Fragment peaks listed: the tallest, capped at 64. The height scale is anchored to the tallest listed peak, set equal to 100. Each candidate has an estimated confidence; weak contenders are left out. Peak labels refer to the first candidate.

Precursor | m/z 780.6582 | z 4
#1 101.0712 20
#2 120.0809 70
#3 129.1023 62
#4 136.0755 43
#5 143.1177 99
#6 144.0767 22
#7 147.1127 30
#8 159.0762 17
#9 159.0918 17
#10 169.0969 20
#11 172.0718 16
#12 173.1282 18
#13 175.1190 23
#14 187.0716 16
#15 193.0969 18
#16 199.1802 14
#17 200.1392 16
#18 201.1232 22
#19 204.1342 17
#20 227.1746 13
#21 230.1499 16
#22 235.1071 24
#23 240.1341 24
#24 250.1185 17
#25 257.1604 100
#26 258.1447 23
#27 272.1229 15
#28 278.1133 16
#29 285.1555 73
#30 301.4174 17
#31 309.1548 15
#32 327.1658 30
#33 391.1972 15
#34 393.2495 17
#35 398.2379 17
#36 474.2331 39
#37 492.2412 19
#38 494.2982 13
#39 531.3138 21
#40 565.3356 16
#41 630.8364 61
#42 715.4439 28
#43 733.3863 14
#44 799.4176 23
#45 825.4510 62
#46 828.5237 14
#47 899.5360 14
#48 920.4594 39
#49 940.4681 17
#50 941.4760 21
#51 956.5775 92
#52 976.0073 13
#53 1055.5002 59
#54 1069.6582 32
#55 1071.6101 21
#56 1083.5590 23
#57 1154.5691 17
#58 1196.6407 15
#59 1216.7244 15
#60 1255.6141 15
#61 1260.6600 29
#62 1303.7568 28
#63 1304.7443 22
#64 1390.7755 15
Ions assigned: 147.1127 y1, 393.2495 y3, 494.2982 y4, 565.3356 y5, 825.4510 y7, 940.4681 y8, 1055.5002 y9, 1154.5691 y10, 1255.6141 y11, 172.0718 b1, 285.1555 b2, 398.2379 b3, 1083.5590 b9, 1196.6407 b10, 129.1023 y1-H2O, 1390.7755 b12-H2O, 144.0767 a1, 257.1604 a2, 272.1229 VGD internal, 101.0712 imm(Q), 120.0809 imm(F), 136.0755 imm(Y)
Assignment: [Carbamidomethyl]-NIILEEGKEILVGDVGQTVDDPYATFVK
Estimated confidence: 85%
Mods: carbamidomethylation on the N-terminus
Elemental formula: C140H223N33O47
Theoretical neutral mass: 3118.6074 Da
Precursor mass error: -1.2 ppm
Matched intensity: 41%
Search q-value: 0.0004
Source protein: Cofilin 1 (CFL1, F7DXG8)
Taxon: Equus caballus
Residues the ladder does not order: L4-E9, L11-Q17, P22-Y23, F26-V27

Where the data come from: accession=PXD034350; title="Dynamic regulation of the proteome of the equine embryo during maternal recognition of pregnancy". Organism(s): Equus caballus. Sample conditions: material: embryo (conceptus). For digestion, trypsin was used. Spectra from Q Exactive HF, fragmentation method HCD.